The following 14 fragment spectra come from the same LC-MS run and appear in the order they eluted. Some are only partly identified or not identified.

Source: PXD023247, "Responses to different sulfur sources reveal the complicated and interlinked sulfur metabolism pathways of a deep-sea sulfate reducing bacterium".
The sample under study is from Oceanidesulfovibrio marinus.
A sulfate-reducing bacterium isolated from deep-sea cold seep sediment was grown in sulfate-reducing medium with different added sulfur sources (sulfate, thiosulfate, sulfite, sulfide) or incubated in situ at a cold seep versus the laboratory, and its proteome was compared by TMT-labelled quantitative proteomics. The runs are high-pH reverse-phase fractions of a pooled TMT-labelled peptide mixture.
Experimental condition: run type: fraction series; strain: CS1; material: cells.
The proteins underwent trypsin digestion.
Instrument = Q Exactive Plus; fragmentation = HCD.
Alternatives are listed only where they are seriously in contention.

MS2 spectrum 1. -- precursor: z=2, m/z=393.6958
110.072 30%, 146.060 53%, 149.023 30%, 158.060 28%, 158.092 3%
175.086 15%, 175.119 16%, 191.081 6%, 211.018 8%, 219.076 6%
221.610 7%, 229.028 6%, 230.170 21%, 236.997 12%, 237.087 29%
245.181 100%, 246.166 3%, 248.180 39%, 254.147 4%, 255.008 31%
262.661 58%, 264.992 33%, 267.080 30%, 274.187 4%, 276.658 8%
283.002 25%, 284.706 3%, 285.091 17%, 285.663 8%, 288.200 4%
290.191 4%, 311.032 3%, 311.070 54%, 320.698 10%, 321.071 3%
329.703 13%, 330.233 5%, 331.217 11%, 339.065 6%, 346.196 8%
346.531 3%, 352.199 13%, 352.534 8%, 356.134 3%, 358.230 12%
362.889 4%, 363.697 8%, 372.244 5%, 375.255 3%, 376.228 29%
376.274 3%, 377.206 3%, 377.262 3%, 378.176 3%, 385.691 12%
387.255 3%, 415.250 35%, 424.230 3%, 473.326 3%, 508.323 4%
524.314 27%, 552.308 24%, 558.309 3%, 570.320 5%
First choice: no confident match

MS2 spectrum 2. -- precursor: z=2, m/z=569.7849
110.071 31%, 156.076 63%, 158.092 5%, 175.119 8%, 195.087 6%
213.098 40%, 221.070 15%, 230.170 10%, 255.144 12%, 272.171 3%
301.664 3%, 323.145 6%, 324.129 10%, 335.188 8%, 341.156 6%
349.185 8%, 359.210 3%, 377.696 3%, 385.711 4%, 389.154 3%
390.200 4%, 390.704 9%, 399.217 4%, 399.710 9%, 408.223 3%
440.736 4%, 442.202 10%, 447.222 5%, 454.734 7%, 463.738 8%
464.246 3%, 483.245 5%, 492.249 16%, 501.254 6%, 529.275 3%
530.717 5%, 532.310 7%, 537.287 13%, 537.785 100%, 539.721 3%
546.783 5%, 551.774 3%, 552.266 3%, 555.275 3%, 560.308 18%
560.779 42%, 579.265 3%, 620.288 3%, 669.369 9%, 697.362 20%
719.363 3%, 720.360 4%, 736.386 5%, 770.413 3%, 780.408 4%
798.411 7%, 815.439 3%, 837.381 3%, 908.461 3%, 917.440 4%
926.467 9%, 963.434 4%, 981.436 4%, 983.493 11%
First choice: unidentified

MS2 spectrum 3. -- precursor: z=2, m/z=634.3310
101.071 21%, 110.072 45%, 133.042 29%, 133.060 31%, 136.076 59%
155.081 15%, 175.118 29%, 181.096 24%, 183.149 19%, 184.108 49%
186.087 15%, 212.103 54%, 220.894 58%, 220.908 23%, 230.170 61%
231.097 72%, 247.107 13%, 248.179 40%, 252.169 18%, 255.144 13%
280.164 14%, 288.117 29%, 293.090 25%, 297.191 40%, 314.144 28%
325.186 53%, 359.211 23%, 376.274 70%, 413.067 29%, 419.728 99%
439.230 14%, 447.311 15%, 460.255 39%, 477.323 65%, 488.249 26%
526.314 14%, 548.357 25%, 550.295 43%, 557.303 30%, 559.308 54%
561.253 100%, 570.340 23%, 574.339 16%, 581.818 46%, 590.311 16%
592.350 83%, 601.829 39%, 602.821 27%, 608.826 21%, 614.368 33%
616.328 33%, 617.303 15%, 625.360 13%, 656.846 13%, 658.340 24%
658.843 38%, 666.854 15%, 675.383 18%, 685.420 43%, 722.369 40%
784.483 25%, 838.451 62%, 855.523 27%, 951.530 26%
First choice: no peptide assigned

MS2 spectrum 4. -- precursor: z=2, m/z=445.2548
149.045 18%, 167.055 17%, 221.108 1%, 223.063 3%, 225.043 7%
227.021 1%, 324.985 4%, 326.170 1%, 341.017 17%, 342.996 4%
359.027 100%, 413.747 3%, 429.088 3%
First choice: no confident match

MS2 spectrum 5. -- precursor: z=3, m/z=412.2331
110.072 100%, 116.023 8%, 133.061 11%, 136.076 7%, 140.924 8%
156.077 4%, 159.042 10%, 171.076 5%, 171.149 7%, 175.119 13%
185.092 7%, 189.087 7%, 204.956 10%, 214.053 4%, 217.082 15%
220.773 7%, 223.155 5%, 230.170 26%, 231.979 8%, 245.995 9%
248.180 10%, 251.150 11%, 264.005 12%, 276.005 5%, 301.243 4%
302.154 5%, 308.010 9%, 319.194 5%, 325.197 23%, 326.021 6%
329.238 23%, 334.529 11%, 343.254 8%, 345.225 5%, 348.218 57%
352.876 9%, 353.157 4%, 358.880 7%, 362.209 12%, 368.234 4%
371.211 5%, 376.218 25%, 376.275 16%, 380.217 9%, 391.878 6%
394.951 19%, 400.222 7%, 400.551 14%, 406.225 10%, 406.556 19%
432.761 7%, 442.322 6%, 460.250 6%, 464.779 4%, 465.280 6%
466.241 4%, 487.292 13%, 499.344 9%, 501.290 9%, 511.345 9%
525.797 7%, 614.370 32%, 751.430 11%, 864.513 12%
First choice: no reliable match

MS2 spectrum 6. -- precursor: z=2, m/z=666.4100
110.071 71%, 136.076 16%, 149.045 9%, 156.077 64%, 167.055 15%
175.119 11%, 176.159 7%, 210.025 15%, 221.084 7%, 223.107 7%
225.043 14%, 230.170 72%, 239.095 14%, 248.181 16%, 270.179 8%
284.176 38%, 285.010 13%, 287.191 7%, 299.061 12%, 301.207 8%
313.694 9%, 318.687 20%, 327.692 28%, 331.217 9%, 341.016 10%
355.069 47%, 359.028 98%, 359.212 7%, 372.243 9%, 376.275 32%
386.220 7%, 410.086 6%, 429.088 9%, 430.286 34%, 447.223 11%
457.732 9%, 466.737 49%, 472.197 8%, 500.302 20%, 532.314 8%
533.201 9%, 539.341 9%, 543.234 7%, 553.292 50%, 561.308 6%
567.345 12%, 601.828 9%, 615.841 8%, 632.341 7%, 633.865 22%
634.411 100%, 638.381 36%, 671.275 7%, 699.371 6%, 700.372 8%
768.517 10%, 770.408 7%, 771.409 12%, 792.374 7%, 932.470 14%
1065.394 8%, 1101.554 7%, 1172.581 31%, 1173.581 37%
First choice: unknown

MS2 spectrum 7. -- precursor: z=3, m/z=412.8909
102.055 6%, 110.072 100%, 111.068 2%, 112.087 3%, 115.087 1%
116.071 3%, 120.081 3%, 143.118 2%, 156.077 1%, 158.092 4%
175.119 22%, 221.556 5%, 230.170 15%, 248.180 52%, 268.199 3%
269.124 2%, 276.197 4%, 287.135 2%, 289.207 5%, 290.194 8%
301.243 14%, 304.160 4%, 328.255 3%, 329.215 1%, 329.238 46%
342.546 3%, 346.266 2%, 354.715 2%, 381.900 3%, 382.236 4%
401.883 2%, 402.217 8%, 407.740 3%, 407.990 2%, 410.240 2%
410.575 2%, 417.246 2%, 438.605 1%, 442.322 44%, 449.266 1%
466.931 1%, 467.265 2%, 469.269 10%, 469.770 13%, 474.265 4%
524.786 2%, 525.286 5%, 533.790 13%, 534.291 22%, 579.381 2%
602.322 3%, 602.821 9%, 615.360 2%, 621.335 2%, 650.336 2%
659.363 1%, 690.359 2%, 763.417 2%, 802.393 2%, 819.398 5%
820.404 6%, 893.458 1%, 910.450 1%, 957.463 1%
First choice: none found

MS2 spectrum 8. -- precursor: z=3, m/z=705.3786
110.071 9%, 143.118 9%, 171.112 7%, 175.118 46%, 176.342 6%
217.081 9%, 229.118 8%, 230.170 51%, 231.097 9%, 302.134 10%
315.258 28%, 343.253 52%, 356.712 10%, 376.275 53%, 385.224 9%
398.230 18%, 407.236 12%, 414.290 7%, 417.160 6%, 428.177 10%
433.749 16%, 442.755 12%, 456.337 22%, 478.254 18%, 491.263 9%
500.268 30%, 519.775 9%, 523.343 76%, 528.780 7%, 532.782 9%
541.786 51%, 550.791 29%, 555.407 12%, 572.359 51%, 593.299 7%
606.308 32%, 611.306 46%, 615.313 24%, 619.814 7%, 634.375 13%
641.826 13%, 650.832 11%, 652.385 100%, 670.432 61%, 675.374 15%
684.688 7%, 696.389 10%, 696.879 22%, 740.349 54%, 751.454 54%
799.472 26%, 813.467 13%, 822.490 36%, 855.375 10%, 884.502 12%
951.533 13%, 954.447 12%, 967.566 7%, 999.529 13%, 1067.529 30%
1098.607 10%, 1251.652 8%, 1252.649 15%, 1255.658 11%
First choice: unassigned
Several fragments fit a peptide of similar m/z: (tmt)-ILVDEPAMHR, 2+, precursor 705.39. Ions: y1 175.12, b2 456.34, b3 555.41, y5 611.31, b4 670.43, y6 740.35, b5 799.47, y7 855.38, y8 954.45, b7 967.57, y9 1067.53, b8 1098.61

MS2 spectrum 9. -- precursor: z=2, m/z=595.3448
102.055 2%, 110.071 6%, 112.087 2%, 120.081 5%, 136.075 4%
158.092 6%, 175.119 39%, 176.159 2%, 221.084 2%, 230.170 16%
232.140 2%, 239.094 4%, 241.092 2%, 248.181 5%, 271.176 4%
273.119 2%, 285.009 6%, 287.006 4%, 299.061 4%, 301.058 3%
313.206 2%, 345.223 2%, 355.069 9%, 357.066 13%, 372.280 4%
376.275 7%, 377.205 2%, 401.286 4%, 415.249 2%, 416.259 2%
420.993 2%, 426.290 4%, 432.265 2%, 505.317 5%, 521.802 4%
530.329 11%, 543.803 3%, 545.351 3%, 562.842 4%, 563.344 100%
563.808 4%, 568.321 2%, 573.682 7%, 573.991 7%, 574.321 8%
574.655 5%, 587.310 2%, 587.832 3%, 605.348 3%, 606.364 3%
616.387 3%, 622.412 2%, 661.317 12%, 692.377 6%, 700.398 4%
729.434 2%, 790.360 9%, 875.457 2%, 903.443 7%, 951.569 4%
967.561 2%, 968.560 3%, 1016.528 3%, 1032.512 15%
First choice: (tmt)-M(ox)IPVTLDR
How sure: 0.50
Could also be: none close
Annotation:
175.12	y1
700.40	y6
377.21	b1
158.09	y1-NH3
273.12	y2-NH3
426.29	b2-CH4SO
622.41	b4-CH4SO
951.57	b7-CH4SO
563.34	parent-CH4SO^2
112.09	Imm-R-NH3
230.17	cleaved tag

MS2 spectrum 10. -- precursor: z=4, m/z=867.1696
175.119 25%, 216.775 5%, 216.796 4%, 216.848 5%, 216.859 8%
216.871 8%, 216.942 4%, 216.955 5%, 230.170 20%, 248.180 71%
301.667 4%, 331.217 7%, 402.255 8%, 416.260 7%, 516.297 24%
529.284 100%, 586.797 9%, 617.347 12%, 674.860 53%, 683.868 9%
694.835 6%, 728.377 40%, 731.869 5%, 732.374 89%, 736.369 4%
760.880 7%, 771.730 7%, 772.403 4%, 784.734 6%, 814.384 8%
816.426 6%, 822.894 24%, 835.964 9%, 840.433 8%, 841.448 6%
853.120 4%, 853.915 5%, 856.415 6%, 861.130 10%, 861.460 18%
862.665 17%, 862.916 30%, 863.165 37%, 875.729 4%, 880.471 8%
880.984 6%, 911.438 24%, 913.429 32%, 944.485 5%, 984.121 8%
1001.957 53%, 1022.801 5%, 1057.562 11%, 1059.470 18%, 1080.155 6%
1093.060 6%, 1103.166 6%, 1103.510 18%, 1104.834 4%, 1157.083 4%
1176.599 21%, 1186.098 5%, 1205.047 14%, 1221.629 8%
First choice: none found

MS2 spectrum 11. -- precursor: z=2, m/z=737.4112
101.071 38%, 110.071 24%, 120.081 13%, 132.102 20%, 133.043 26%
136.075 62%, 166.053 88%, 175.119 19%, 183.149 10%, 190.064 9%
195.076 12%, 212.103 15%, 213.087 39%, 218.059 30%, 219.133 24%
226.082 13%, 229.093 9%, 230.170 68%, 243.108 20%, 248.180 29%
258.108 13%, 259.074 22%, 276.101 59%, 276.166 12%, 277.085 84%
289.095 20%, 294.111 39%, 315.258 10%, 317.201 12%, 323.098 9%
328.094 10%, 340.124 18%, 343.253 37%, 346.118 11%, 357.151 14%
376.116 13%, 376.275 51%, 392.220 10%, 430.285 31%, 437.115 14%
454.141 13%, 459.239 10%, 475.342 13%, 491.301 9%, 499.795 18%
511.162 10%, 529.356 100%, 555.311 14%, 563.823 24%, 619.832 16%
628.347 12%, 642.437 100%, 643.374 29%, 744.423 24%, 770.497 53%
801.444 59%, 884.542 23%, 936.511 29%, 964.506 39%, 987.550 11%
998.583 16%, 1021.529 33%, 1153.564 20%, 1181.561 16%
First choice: (tmt)-SLVIQNNQESL
How sure: 0.99
Could also be: none close
Annotation:
132.10	y1
219.13	y2
317.20	b1
430.29	b2
529.36	b3
642.44	b4
770.50	b5
884.54	b6
998.58	b7
357.15	internal QNN
101.07	Imm-Q
230.17	cleaved tag

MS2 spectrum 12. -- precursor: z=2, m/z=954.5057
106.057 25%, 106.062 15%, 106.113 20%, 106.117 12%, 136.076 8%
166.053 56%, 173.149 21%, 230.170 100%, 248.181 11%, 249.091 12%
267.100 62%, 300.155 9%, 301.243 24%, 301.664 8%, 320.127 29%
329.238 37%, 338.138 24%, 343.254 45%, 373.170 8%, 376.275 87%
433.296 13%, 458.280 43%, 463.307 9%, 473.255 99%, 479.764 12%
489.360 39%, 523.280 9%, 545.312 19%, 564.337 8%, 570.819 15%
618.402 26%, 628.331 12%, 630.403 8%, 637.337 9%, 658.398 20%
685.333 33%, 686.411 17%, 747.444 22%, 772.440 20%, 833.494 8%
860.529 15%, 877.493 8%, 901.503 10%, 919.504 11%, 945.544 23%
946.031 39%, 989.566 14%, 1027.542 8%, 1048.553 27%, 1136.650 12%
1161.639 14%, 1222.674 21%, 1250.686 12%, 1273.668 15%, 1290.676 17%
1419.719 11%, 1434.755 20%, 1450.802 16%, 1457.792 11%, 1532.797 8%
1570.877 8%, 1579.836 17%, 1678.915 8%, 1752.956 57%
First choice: unknown

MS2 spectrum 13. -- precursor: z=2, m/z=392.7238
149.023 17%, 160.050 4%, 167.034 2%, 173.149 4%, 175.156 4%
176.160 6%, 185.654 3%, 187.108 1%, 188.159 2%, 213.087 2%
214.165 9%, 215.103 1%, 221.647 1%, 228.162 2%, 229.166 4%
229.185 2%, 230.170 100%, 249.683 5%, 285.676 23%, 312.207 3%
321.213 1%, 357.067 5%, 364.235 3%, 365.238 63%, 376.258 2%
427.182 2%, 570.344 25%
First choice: unidentified

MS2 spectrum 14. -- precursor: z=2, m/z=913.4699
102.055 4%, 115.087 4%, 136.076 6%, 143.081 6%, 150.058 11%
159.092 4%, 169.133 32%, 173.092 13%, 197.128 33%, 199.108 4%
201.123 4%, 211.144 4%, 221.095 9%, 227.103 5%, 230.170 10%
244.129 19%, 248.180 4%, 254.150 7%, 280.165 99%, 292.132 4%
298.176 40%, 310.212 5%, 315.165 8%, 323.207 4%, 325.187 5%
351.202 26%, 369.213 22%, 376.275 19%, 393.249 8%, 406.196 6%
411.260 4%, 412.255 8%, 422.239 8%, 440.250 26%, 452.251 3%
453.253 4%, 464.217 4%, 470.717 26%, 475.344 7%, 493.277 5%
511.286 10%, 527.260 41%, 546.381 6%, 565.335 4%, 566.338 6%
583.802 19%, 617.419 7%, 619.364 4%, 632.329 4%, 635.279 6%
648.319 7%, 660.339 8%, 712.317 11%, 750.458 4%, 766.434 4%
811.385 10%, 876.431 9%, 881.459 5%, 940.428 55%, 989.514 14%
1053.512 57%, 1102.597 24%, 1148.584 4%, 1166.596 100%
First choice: unidentified